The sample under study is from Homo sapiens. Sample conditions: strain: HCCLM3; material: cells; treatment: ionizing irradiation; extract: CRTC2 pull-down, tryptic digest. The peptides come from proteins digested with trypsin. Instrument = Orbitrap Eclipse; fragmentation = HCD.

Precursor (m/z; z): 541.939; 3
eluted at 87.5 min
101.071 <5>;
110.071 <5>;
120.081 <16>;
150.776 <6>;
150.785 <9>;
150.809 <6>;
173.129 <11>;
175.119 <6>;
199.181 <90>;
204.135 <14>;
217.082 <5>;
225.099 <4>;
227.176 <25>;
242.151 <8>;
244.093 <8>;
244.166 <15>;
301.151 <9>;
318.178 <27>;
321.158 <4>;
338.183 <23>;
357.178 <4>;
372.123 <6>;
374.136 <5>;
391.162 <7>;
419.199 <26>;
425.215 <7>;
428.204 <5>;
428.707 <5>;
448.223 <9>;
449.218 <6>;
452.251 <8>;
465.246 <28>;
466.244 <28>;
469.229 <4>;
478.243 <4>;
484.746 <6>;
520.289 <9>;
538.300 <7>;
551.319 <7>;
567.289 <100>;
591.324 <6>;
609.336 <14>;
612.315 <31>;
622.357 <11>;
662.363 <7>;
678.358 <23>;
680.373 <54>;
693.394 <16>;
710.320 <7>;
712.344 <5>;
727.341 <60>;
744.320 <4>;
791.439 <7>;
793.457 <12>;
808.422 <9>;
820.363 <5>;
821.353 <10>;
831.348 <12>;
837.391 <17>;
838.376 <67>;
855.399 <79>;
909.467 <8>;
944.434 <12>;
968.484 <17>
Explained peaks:
- 567.289: y4
- 680.373: y5
- 466.244: y3
- 338.183: b3
- 609.336: b6
- 944.434: b8
- 831.348: b7
- 793.457: y6
- 173.129: a2
- 520.289: b5-H2O
- 538.300: b5
- 662.363: y5-H2O
- 425.215: b4
- 591.324: b6-H2O
- 449.218: y3-NH3
- 175.119: y1
- 712.344: y11++
- 110.071: imm(H)
- 101.071: imm(Q)
- 321.158: y2-NH3
Candidate: TVHSLAC[Cysteinyl]LLTQYR
Reliability: strong, 90%
Could also be: none in contention
Calculated monoisotopic mass: 1622.7909 Da
Share of listed intensity explained: 31%
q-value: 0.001
Taxon: Homo sapiens
Neutral mass: 1622.795 Da